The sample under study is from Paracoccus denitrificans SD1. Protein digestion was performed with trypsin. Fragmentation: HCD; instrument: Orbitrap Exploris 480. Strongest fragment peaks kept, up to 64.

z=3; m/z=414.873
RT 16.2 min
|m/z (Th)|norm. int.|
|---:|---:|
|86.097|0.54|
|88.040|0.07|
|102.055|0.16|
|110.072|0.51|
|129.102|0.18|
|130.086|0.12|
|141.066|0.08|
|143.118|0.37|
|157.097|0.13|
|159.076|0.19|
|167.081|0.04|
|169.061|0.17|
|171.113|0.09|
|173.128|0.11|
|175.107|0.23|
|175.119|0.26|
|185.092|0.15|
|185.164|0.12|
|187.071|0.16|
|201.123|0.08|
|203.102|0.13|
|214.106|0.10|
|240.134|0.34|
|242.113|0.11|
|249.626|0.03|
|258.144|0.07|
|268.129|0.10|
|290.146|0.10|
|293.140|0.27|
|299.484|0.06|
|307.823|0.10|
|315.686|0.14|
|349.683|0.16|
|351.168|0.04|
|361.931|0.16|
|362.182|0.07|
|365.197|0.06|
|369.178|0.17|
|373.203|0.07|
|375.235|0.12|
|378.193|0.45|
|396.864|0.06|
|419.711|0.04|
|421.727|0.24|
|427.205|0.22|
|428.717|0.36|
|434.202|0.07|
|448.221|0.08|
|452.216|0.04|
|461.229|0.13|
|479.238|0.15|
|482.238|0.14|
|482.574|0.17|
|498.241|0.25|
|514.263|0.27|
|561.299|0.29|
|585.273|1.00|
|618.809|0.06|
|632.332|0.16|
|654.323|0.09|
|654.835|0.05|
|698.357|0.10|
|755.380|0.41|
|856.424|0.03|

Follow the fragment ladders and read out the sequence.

Taking the precursor at m/z 414.873 with its charge of 3+, we get a neutral mass of 1241.597 Da.

y series, read from the C-terminus, starting from water plus a proton (19.018):
y1 175.119: +156.101 = R
y2 290.146: +115.027 = D
y3 427.205: +137.059 = H
y4 498.241: +71.036 = A
y5 585.273: +87.032 = S
y6 698.357: +113.084 = L/I
y7 755.380: +57.023 = G
y8 856.424: +101.044 = T
Whole peptide (MH+) minus the last y ion: 386.18 = an unresolved gap

These singly charged ions give only part of the sequence: [386.18]TGLSAHDR. I and L are not distinguished.

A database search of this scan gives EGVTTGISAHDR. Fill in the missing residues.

Gap 386.18 -> EGVT (386.180)
Total: 1241.600 Da calculated, 1241.597 Da from the precursor.

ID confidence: 0.99
Peak annotations: y5 585.273; Imm-L/I 86.097; Imm-H 110.072; y7^2+ 378.193; y7 755.380; int GI-CO 143.118; y8^2+ 428.717; y5^2+ 293.140; y1 175.119; y4 498.241; int TT-CO 175.107; y3 427.205; a2 159.076; int GV-CO 129.102; b2-H2O 169.061; b4-H2O 369.178; b2 187.071; a1 102.055; y6^2+ 349.683; int TT-H2O 185.092; y9^2+ 479.238; int TT 203.102; int GV 157.097; int VT-CO 173.128; y2 290.146; y3^2+ 214.106; y6 698.357; b3-H2O 268.129; int GI 171.113; int VT 201.123; a3 258.144; Imm-D 88.040; y8-H2O^2+ 419.711; y4^2+ 249.626; y8 856.424